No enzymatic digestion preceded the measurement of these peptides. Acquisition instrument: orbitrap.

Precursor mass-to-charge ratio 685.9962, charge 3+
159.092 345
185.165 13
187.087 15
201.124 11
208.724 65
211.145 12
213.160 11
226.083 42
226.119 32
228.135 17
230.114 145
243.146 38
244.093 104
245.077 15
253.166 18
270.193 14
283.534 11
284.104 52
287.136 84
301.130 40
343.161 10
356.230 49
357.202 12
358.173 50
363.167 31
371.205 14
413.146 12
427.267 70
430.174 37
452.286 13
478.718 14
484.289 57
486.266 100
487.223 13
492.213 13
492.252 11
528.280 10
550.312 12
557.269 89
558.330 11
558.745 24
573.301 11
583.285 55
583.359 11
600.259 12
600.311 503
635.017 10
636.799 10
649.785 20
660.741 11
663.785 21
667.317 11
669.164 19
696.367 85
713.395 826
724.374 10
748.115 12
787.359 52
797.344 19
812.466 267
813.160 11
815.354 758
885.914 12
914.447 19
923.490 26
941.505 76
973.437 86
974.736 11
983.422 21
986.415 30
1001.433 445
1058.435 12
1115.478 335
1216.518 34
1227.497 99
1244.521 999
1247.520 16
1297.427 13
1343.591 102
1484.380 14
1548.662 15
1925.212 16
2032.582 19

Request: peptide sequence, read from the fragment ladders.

The uncharged mass of the precursor at m/z 685.9962 (3+) is 2054.967 Da.

In the y series, reading runs from the C-terminus and begins at water plus a proton (19.018):
y2 230.114: +211.096 = possibly N + P (order not shown)
y3 287.136: +57.022 = G
y4 358.173: +71.037 = A
y5 486.266: +128.093 = K
y6 600.311: +114.045 = N
y7 713.395: +113.084 = L/I
y8 812.466: +99.071 = V
y9 941.505: +129.039 = E
Going from the last y ion to the whole peptide (MH+): 1114.47 = an unassigned stretch

b ions read from the N-terminal end; the starting point is a proton (1.007):
b2 270.193: +269.186 = possibly L/I + R (order not shown)
b? 557.269: +287.076 = an unassigned stretch
b? 815.354: +258.085 = tentatively E + E
b? 1001.433: +186.079 = W
b? 1115.478: +114.045 = N
b? 1244.521: +129.043 = E
b? 1343.591: +99.070 = V

So far the sequence reads [gap 269.186][gap 287.076][gap 258.085]WNEVLNKAG[gap 211.096], with masses in place of the unread parts. I and L are not distinguished.

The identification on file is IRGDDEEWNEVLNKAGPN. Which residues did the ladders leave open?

269.186 = IR (calculated 269.185)
287.076 = GDD (calculated 287.075)
258.085 = EE (calculated 258.085)
211.096 = PN (calculated 211.096)
Its calculated mass is 2054.966 Da, and the precursor gives 2054.967.

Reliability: 99%
Annotated peaks:
159.092 → immonium W
185.165 → internal-VL-CO
213.160 → internal-VL
226.083 → internal-NE-H2O
226.119 → internal-AGP
228.135 → internal-LN
230.114 → y2
243.146 → internal-NK
244.093 → internal-NE
245.077 → internal-DE
253.166 → b2-NH3
270.193 → b2
287.136 → y3
301.130 → internal-WN
343.161 → internal-NEV
356.230 → internal-LNK
357.202 → y7²⁺
358.173 → y4
371.205 → internal-NKAG
427.267 → internal-LNKA
430.174 → internal-EWN
486.266 → y5
492.213 → b8-H2O²⁺
528.280 → y10²⁺
557.269 → b5
583.285 → y6-NH3
600.311 → y6
663.785 → b11-NH3²⁺
696.367 → y7-NH3
713.395 → y7
787.359 → a7
797.344 → b7-H2O
812.466 → y8
815.354 → b7
923.490 → y9-H2O
941.505 → y9
973.437 → a8
983.422 → b8-H2O
1001.433 → b8
1115.478 → b9
1216.518 → a10
1227.497 → b10-NH3
1244.521 → b10
1343.591 → b11